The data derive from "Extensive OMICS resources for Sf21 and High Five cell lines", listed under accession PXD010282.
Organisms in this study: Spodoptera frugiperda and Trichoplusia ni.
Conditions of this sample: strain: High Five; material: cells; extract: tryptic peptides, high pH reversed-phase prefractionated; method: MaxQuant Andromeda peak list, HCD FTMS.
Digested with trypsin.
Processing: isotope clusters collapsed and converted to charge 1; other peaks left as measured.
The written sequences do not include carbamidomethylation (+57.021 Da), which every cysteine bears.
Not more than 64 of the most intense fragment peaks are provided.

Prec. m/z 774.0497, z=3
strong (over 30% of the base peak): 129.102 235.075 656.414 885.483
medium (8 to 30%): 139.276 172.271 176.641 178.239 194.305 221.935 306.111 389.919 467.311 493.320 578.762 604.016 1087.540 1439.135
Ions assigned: 656.414 (y6); 885.483 (y8 +DN); 235.075 (b2 +M(ox)S); 306.111 (b3 +A); 129.102 (y1-H2O)
Match: M(ox)SASEEDSKIDLLDNPANVKK
Reliability: 60%
Other candidates: none close